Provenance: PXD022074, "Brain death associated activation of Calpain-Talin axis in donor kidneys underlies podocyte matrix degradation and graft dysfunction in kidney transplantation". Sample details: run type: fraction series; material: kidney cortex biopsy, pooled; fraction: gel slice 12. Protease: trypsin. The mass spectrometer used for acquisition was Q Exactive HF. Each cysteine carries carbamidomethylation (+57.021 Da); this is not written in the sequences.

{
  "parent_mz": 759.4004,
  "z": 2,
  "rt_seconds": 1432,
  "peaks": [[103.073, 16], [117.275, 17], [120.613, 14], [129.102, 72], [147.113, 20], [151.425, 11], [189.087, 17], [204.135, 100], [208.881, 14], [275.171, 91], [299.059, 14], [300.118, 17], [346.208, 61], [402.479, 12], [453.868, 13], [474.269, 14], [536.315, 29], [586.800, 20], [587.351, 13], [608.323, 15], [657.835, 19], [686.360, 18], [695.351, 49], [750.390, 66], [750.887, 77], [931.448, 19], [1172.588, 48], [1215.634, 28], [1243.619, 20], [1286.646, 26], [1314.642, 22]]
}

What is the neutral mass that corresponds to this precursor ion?
1516.786 Da, found by subtracting 1.00728 from the m/z and multiplying the difference by 2.

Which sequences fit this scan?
{"STEEARKELQAAGK": "99%"}

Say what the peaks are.
y1 at 147.113, y2 at 204.135, y3 at 275.171, y4 at 346.208, y5 at 474.269, y6 at 587.351, y10(2+) at 536.315, b2 at 189.087, b8 at 931.448, b10 at 1172.588, b10(2+) at 586.800, b11 at 1243.619, b12(2+) at 657.835, y1-H2O at 129.102, b3-H2O at 300.118, a11 at 1215.634, parent-H2O(2+) at 750.390, parent-NH3(2+) at 750.887

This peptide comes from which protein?
Glucose-6-phosphate isomerase (GPI, P06744), residues 441 to 454.

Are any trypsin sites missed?
Total missed: 2 (after R6 and K7).